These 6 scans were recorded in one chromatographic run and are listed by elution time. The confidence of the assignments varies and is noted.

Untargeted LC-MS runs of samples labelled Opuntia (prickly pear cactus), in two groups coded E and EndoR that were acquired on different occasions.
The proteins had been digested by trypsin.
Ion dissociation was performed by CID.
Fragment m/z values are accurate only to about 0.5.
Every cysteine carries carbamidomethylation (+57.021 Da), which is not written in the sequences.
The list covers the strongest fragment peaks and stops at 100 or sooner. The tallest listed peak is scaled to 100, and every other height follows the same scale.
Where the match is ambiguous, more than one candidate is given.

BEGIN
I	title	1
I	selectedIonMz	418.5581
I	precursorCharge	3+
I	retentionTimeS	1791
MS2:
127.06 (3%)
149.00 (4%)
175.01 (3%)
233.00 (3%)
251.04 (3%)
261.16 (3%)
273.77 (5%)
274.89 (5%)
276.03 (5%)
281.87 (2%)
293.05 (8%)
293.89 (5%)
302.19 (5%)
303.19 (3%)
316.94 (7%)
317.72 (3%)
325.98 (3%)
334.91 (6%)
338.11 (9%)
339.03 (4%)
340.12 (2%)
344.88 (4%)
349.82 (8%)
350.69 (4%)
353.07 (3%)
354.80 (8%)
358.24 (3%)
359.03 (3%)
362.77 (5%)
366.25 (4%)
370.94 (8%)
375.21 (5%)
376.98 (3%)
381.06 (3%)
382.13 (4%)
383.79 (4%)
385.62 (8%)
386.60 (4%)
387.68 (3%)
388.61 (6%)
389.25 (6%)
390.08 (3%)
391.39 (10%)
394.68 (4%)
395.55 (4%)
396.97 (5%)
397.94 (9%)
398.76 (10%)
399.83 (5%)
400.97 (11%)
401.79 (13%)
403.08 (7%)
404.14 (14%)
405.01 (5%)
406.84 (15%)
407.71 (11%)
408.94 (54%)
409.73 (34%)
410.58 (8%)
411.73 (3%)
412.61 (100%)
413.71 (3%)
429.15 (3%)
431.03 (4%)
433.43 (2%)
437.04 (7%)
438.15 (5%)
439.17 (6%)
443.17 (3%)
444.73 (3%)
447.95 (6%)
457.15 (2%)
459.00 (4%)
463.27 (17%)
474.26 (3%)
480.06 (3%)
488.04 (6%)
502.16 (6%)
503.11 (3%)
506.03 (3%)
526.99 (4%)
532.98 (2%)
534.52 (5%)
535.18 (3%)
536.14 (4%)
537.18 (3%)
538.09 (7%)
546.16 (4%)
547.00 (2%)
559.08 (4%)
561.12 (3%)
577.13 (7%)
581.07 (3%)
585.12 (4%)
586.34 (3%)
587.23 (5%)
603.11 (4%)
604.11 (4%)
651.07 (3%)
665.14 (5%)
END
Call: HIDATLGSGNLR
Assignment confidence: good, 95%
PTMs: none
Molecular formula: C52H88N18O18
Share of listed intensity explained: 30%
What each peak is: 175.01 = y1; 546.16 = y5; 408.94 = y8²⁺; 251.04 = b2; 437.04 = b4; 538.09 = b5; 354.80 = b7²⁺; 397.94 = b8²⁺; 338.11 = a3; 412.61 = precursor-H2O³⁺

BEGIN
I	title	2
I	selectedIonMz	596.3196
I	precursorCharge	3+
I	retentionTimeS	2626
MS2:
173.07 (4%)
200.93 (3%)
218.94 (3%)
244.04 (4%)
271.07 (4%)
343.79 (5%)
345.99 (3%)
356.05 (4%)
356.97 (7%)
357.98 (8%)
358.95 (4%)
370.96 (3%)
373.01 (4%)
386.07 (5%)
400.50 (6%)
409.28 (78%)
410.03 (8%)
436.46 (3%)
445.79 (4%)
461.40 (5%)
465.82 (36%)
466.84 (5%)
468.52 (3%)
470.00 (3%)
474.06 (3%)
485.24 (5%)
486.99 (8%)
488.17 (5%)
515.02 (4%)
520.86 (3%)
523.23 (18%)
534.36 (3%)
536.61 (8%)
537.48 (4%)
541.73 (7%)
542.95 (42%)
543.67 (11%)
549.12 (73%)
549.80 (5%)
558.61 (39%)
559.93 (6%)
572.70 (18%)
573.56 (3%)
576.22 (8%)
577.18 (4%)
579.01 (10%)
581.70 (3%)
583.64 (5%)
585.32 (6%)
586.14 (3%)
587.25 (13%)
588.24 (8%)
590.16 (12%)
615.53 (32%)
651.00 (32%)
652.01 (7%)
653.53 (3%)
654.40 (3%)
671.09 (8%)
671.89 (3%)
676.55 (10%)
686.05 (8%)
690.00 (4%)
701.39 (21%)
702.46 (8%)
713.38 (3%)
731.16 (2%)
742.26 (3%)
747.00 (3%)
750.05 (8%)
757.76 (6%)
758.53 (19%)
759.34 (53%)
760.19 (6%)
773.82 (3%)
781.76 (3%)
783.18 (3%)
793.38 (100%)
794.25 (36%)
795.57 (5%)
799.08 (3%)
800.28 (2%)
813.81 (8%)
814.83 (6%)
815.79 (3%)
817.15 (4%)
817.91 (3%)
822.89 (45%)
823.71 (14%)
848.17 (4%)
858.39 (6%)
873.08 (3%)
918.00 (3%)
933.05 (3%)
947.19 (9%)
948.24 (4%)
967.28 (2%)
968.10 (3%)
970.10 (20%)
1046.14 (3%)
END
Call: AAQDTALADLPPTHPIR
Assignment confidence: firm, 99%
PTMs: none
Molecular formula: C78H127N23O25
Share of listed intensity explained: 47%
What each peak is: 409.28 = y7²⁺; 465.82 = y8²⁺; 523.23 = y9²⁺; 558.61 = y10²⁺; 615.53 = y11²⁺; 651.00 = y12²⁺; 701.39 = y13²⁺; 759.34 = y14²⁺; 822.89 = y15²⁺; 549.12 = y15³⁺; 572.70 = y16³⁺; 386.07 = b4; 486.99 = b5; 671.09 = b7; 742.26 = b8; 970.10 = b10; 813.81 = y15-H2O²⁺; 590.16 = precursor-H2O³⁺; 671.89 = b7 13C

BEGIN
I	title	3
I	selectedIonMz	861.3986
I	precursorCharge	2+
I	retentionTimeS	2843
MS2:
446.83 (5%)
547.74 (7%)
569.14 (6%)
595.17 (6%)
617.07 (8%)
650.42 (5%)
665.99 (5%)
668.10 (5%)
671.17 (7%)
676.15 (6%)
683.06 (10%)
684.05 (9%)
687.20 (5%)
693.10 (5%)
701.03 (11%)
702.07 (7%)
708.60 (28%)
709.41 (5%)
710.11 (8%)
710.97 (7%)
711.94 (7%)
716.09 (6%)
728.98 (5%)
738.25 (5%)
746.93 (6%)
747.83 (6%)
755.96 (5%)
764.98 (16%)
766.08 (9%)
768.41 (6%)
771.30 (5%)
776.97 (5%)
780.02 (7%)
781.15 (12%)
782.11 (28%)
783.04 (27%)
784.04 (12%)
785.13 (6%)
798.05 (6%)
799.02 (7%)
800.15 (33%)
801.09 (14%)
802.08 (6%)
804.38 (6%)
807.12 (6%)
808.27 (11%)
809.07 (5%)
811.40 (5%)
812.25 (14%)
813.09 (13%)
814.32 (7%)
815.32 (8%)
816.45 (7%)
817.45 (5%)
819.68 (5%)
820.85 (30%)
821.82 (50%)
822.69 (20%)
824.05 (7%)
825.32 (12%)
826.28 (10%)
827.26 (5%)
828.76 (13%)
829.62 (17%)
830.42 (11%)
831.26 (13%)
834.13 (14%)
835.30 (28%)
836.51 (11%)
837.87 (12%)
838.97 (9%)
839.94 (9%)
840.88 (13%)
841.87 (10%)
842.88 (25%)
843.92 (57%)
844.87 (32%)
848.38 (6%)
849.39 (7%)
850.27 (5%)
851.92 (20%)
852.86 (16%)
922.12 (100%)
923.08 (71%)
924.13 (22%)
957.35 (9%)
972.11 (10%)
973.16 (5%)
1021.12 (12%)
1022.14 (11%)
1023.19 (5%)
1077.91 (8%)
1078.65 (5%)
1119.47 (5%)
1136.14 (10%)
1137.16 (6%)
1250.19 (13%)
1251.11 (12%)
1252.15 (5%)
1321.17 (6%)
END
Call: LDATANDVPDDSFDVK
Assignment confidence: firm, 99%
PTMs: none
Molecular formula: C73H112N18O30
Share of listed intensity explained: 21%
What each peak is: 595.17 = y5; 710.11 = y6; 825.32 = y7; 922.12 = y8; 800.15 = b8; 808.27 = y7-NH3; 1119.47 = y10-NH3; 801.09 = b8 13C; 809.07 = y7-NH3 13C; 923.08 = y8 13C

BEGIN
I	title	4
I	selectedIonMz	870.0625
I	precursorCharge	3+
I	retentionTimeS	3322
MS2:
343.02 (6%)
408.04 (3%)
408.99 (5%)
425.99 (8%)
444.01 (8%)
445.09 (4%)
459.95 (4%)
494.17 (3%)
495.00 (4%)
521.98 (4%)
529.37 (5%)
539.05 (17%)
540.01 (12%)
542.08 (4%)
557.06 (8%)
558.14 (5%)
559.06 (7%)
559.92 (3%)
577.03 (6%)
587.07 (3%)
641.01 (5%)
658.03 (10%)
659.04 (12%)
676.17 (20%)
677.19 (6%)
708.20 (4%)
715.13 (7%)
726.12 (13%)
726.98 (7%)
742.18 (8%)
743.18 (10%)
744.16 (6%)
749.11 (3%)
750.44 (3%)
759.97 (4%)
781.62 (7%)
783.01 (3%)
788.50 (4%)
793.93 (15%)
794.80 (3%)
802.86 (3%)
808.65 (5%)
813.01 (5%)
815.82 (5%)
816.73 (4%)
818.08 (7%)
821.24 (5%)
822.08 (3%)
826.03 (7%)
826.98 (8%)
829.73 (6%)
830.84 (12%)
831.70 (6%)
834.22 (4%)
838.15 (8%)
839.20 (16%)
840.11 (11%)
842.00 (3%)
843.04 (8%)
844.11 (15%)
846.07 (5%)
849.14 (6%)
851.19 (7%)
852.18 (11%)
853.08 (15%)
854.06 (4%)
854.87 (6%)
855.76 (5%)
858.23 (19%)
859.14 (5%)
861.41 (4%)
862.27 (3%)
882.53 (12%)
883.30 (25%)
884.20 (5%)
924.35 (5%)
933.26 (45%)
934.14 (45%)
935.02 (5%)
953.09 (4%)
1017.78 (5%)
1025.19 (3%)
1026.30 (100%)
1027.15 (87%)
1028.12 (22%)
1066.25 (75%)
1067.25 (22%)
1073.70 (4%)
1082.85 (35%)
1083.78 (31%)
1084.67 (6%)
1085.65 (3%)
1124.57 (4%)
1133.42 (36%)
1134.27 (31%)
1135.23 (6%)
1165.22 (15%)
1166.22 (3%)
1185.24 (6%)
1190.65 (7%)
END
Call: DNLTLWTSDM[+15.9949]QDDGADEIKEAPK
Assignment confidence: tentative, 50%
Could also be: DNLTLWTSDMQDDGADEIKEPSK [tentative, 50%]
What each peak is, assuming the first: 839.20 = y15²⁺; 883.30 = y16²⁺; 933.26 = y17²⁺; 1026.30 = y18²⁺; 1133.42 = y20²⁺; 793.93 = y21³⁺; 557.06 = b5; 743.18 = b6; 444.01 = b4 or y4; 1082.85 = y19²⁺ or b19²⁺; 744.16 = b6 13C

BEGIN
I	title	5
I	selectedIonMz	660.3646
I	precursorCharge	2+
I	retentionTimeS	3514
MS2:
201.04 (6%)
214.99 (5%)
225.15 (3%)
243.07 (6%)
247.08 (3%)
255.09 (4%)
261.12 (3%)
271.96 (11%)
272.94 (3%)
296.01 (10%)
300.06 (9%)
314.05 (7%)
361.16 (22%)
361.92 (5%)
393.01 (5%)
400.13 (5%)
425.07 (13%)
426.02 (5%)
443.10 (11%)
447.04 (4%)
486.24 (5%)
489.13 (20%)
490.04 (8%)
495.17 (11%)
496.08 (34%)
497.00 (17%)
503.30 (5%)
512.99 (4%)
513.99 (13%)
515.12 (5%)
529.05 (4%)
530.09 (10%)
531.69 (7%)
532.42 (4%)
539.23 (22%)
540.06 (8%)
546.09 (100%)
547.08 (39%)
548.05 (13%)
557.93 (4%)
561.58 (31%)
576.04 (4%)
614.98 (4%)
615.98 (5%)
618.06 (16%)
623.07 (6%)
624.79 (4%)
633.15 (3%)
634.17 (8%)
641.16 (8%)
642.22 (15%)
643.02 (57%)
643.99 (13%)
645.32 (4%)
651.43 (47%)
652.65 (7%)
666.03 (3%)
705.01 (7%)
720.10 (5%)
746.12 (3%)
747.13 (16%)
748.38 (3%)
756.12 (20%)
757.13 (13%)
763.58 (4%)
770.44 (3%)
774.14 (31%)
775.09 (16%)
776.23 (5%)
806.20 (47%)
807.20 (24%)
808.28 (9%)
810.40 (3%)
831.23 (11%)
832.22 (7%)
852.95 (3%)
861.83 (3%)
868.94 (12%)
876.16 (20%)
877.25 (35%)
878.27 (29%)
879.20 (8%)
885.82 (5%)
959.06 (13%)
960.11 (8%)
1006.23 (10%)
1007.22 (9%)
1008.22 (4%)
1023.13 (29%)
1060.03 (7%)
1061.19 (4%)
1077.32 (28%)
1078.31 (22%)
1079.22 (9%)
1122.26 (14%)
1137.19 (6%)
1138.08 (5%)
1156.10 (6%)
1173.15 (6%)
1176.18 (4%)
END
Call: EIAEAFLGQTIK
Assignment confidence: firm, 99%
PTMs: none
Molecular formula: C60H98N14O19
Share of listed intensity explained: 56%
What each peak is: 361.16 = y3; 489.13 = y4; 546.09 = y5; 806.20 = y7; 877.25 = y8; 1006.23 = y9; 1077.32 = y10; 539.23 = y10²⁺; 314.05 = b3; 443.10 = b4; 513.99 = b5; 774.14 = b7; 831.23 = b8; 529.05 = y5-NH3; 641.16 = y6-H2O; 296.01 = b3-H2O; 425.07 = b4-H2O; 496.08 = b5-H2O; 643.02 = b6-H2O; 756.12 = b7-H2O; 214.99 = a2; 651.43 = precursor-H2O²⁺; 426.02 = b4-H2O 13C; 490.04 = y4 13C; 515.12 = b5 13C; 547.08 = y5 13C; 643.99 = b6-H2O 13C; 775.09 = b7 13C; 807.20 = y7 13C; 832.22 = b8 13C; 1078.31 = y10 13C

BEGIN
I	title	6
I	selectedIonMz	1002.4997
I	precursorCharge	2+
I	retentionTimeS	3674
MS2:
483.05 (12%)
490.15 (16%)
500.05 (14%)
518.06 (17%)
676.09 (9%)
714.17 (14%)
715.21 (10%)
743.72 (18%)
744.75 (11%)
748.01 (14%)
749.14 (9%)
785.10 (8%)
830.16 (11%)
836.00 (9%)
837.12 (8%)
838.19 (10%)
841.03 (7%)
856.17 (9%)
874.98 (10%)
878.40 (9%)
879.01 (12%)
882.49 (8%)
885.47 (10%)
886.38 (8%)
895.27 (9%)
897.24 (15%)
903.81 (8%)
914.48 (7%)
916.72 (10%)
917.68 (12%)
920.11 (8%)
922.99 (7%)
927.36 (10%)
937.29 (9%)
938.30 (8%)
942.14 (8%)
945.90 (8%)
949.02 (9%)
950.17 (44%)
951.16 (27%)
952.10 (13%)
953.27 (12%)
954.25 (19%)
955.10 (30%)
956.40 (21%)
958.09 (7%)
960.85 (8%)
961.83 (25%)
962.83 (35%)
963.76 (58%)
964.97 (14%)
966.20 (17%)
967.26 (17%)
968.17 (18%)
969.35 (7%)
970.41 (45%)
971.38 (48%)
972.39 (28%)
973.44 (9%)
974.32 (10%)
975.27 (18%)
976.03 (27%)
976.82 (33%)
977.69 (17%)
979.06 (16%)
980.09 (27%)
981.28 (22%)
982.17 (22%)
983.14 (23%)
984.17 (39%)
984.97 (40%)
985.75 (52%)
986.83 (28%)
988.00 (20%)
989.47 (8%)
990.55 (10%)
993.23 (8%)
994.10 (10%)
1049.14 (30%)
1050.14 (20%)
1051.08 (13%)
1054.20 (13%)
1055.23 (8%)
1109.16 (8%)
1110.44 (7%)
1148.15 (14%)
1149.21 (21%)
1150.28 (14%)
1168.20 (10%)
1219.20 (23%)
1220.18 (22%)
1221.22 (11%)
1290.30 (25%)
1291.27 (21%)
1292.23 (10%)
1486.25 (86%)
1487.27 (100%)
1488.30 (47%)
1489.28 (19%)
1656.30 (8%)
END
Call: M[+15.9949]SLGLPVAAVVNCADNTGAK
Assignment confidence: firm, 99%
PTMs: oxidation on M1
Molecular formula: C83H142N24O29S2
Share of listed intensity explained: 28%
What each peak is: 676.09 = y7; 836.00 = y8; 950.17 = y9; 1049.14 = y10; 1148.15 = y11; 1219.20 = y12; 1290.30 = y13; 1486.25 = y15; 743.72 = y15²⁺; 518.06 = b5; 714.17 = b7; 785.10 = b8; 856.17 = b9; 955.10 = b10; 1054.20 = b11; 1168.20 = b12; 500.05 = b5-H2O; 838.19 = b9-H2O; 937.29 = b10-H2O; 490.15 = y5 or a5; 993.23 = precursor-H2O²⁺; 951.16 = y9 13C; 1050.14 = y10 13C; 1055.23 = b11 13C; 1220.18 = y12 13C; 1291.27 = y13 13C